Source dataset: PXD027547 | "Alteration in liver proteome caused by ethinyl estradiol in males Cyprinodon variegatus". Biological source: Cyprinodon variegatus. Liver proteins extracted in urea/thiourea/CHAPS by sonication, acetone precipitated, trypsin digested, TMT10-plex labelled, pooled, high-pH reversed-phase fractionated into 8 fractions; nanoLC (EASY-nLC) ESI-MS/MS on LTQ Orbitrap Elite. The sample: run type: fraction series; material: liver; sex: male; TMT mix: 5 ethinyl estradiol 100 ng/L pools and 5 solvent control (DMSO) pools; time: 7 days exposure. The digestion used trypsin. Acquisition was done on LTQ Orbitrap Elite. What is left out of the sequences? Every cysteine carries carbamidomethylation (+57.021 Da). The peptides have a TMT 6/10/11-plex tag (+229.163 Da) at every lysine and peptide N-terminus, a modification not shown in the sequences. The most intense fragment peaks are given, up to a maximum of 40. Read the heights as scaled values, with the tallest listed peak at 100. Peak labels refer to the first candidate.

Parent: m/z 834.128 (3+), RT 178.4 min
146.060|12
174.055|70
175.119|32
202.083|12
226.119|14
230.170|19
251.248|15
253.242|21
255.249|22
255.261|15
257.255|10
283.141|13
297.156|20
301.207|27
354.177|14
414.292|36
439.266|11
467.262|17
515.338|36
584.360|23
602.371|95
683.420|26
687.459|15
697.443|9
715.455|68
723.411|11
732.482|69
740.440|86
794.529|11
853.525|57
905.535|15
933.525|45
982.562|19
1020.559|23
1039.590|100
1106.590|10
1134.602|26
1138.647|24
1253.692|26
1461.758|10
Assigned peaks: y1 at 175.119, y6 at 683.420, y7 at 740.440, y8 at 853.525, y9 at 982.562, y10 at 1039.590, y11 at 1138.647, y12 at 1253.692, b1 at 301.207, b2 at 414.292, b3 at 515.338, b4 at 602.371, b5 at 715.455, b6 at 933.525, b7 at 1020.559, b8 at 1134.602, y7-NH3 at 723.411, b4-H2O at 584.360, b5-H2O at 697.443, a5 at 687.459, a6 at 905.535, int(SN) at 202.083, int(PQ) at 226.119, int(GPQ) at 283.141, int(PQA) at 297.156, int(GPQA) at 354.177, cleaved tag at 230.170
What it could be:
- AITSLW[Dioxidation]SNIDVGEIGPQALVR - 90%
Modifications: dioxidation on W6; Molecular formula: C108[13C]4H183N28[15N]O35; Theoretical neutral mass: 2499.3536 Da; Organism: Cyprinodon variegatus